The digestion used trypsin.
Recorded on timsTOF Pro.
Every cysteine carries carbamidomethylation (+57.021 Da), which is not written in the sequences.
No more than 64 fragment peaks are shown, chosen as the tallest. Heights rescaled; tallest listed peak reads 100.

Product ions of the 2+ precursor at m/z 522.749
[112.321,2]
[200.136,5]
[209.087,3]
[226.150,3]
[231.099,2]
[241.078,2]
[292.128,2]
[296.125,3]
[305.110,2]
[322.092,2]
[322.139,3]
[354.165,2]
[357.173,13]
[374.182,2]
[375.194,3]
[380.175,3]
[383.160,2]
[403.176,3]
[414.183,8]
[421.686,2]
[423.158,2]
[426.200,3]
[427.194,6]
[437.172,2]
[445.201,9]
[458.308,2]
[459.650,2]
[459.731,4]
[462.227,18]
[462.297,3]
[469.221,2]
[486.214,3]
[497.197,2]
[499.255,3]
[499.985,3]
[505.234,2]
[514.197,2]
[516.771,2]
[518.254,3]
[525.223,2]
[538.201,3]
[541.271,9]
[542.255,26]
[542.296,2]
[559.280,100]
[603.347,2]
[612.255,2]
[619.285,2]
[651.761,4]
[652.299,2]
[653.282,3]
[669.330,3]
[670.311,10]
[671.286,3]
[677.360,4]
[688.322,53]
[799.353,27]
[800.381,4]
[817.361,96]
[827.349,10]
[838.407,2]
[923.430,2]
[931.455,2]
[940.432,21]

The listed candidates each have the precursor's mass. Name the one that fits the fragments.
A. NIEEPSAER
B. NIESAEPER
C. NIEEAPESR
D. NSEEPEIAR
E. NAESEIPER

The answer is A. Matching b and y ions: 7 for A, 3 for B, 5 for C, 1 for D and 0 for E.

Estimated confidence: high
Ions assigned: 200.136: a(2)+; 357.173: b(3)+; 375.194: y(3)+; 445.201: y(4)-NH3+; 462.227: y(4)+; 486.214: b(4)+; 541.271: y(5)-H2O+; 542.255: y(5)-NH3+; 559.280: y(5)+; 671.286: y(6)-NH3+; 688.322: y(6)+; 799.353: y(7)-H2O+; 817.361: y(7)+